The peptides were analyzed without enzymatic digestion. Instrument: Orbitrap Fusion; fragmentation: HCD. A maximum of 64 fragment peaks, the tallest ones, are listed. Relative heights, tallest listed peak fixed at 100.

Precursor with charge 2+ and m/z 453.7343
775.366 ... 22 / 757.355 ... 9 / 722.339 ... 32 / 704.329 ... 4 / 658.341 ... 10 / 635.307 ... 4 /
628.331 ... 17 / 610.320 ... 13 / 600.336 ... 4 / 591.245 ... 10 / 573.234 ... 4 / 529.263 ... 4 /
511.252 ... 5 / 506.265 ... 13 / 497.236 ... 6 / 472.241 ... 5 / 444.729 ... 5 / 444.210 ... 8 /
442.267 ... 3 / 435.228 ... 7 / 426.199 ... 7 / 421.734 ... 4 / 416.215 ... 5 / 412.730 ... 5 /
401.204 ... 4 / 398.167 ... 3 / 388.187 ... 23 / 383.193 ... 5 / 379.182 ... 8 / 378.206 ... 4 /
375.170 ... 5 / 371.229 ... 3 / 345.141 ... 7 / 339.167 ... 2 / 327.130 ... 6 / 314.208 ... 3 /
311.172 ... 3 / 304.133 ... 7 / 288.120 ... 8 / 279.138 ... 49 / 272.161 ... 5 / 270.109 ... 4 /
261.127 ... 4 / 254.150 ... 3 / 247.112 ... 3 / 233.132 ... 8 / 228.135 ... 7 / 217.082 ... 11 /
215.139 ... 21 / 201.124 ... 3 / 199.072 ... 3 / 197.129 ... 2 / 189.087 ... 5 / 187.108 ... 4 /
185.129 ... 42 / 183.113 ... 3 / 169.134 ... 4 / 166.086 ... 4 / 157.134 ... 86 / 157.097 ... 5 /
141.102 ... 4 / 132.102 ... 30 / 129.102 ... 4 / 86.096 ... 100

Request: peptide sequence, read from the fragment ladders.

The precursor m/z of 453.7343 at charge 2+ translates to a neutral mass of 905.454 Da.

y ions in order from the C-terminus, measured from water plus a proton (19.018):
y1 132.102: +113.084 = L/I
y2 279.138: +147.036 = M(+15.99)
y3 378.206: +99.068 = V
y4 435.228: +57.022 = G
y5 506.265: +71.037 = A
y6 635.307: +129.042 = E
y7 722.339: +87.032 = S
Gap between the last y ion and the whole peptide (MH+): 184.12 = maybe A + L/I; order not shown

b-ion ladder, read starting at the N-terminus, from a single proton (1.007):
b2 185.129: +184.122 = maybe A + L/I; order not shown
b3 272.161: +87.032 = S
b4 401.204: +129.043 = E
b5 472.241: +71.037 = A
b6 529.263: +57.022 = G
b7 628.331: +99.068 = V
b8 775.366: +147.035 = M(+15.99)
Whole peptide (MH+, less water) minus the last b ion: 113.08 = L/I

Reading, N- to C-terminus: [gap 184.122]SEAGVM[Oxidation]L (unresolved stretches are given as masses). Read L as L or I.

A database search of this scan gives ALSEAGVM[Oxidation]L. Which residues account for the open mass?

AL accounts for the 184.122 gap (calc. 184.121).
Total: 905.453 Da calculated, 905.454 Da from the precursor.

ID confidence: 99%
Labelled peaks: imm. L/I at 86.096 | int(GV-CO) at 129.102 | y1 at 132.102 | int(GV) at 157.097 | a2 at 157.134 | int(LS-H2O) at 183.113 | b2 at 185.129 | int(SE-CO) at 189.087 | int(SE-H2O) at 199.072 | int(LS) at 201.124 | y2-CH4SO at 215.139 | int(SE) at 217.082 | int(AGV) at 228.135 | int(VM[Oxidation]) at 247.112 | b3-H2O at 254.150 | y2-H2O at 261.127 | int(SEA-H2O) at 270.109 | b3 at 272.161 | y2 at 279.138 | int(SEA) at 288.120 | int(GVM[Oxidation]) at 304.133 | y3-CH4SO at 314.208 | int(SEAG) at 345.141 | y4-CH4SO at 371.229 | int(AGVM[Oxidation]) at 375.170 | y3 at 378.206 | b4-H2O at 383.193 | b4 at 401.204 | p-CH4SO 2+ at 421.734 | y4 at 435.228 | y5-CH4SO at 442.267 | p-H2O 2+ at 444.729 | b5 at 472.241 | y5 at 506.265 | b6-H2O at 511.252 | b6 at 529.263 | a7 at 600.336 | b7-H2O at 610.320 | b7 at 628.331 | y6 at 635.307 | y7-CH4SO at 658.341 | y7-H2O at 704.329 | y7 at 722.339 | b8-H2O at 757.355 | b8 at 775.366